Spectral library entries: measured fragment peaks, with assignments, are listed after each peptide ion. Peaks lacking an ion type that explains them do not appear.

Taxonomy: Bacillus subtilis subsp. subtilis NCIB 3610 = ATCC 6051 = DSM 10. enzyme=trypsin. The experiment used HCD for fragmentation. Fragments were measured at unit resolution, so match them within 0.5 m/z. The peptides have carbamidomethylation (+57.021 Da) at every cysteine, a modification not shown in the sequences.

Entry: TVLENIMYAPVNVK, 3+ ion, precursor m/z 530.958
<peaks>
201.07;172 [b2]
278.88;310 [y5(2+)]
296.19;224 [b3-18]
314.24;209 [b3 or y6(2+)]
360.17;191 [y3]
442.16;87 [y4-17]
443.19;94 [b4]
459.26;91 [y4]
539.17;147 [b5-18 or y5-17]
556.28;999 [y5]
627.29;400 [y6]
628.26;104 [y6 M+1]
652.27;134 [b6-18]
670.27;274 [b6]
671.37;93 [b6 M+1]
790.28;672 [y7]
791.36;244 [y7 M+1]
801.30;78 [b7]
921.42;203 [y8]
</peaks>
Match confidence: 0.99

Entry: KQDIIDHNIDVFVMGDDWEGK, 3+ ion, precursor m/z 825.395
<peaks>
204.14;314 [y2]
243.08;662 [b4(2+)]
357.18;355 [b6(2+)]
375.23;506 [y6(2+)]
482.75;544 [b8(2+)]
592.19;327 [y10(2+)]
597.00;999 [b10(2+)]
646.34;360 [b11(2+)]
806.19;417 [y7]
937.23;538 [y8]
938.37;273 [y8 M+1]
964.27;354 [b8]
1036.30;295 [y9]
</peaks>
Match confidence: 0.99

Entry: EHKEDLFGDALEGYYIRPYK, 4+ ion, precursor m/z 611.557
<peaks>
267.17;182 [b2]
320.21;214 [b5(2+)]
377.07;180 [b3-18 or b6(2+)]
407.15;251 [y3]
563.19;475 [y4]
564.51;146 [y14(3+)]
621.15;205 [b5-18]
651.68;489 [y10(2+)]
676.28;302 [y5]
687.22;433 [y11(2+)]
734.31;215 [b6-18]
744.75;284 [y12(2+)]
773.29;999 [y13(2+)]
839.32;425 [y6]
1059.51;495 [y8]
1188.58;294 [y9]
</peaks>
Match confidence: 0.99